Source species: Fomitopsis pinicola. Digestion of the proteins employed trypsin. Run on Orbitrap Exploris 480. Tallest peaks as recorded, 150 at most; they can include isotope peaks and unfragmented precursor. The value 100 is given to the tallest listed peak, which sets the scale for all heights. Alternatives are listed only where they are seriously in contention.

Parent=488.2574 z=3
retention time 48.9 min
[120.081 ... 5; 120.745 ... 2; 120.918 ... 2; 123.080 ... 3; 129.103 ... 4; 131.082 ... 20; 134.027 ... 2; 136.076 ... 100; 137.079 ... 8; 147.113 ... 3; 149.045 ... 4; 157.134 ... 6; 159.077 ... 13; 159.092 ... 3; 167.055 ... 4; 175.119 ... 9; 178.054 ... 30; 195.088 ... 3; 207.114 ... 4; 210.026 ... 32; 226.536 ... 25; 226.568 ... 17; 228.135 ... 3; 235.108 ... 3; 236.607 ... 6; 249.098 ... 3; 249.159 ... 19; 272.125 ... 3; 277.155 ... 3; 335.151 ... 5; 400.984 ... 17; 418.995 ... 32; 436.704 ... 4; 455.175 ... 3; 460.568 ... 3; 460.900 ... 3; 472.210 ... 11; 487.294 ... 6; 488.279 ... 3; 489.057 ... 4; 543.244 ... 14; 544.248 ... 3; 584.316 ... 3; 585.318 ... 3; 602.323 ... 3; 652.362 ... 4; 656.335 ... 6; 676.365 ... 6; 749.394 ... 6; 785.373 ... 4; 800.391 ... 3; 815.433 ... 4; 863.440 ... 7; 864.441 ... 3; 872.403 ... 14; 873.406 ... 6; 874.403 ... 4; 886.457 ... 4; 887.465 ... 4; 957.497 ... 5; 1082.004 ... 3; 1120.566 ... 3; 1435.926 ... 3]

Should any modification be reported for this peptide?
No, none to report.

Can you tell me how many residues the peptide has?
Residues: 13.

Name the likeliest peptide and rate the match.
SAALYAAYTKFEK
Probability correct: 99%

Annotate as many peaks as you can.
y1 147.11
y5 652.36
y6 815.43
y7 886.46
y8 957.50
y9 1120.57
b2 159.08
y1-H2O 129.10
a2 131.08
Imm-F 120.08
Imm-Y 136.08
Imm-Y iso1 137.08
y7 iso1 887.47

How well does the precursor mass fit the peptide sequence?
From the calculated m/z, 488.2574, an error of 0.0 ppm follows.

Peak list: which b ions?
b2.